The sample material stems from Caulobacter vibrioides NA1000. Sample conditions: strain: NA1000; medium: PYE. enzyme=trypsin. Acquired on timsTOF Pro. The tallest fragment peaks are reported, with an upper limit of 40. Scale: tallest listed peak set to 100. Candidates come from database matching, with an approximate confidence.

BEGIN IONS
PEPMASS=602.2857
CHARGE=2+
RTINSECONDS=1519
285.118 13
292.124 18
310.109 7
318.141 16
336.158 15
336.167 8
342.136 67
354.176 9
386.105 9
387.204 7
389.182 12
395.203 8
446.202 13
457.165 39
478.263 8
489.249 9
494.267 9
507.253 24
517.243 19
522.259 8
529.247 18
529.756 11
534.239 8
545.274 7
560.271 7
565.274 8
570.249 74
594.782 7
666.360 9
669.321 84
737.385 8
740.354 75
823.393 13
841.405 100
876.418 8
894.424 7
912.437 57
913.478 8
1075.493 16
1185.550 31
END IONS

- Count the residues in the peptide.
  12 residues long.

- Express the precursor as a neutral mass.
  Taking the proton mass 1.00728 off the m/z and then multiplying by 2 gives 1202.557 Da.

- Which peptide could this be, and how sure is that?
  * GAYATAVIDGHE - 99%

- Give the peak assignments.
  - 285.12: y2
- 292.12: b3
- 342.14: y3
- 446.20: b5-H2O
- 457.17: y4
- 517.24: b6-H2O
- 529.25: y10-H2O++
- 570.25: y5
- 669.32: y6
- 740.35: y7
- 823.39: y8-H2O
- 841.41: y8
- 894.42: y9-H2O
- 912.44: y9
- 1075.49: y10

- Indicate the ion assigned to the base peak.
  Peak m/z 841.405 -> y8: the last 8 residues (TAVIDGHE), charge 1+.

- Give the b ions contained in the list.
  b3.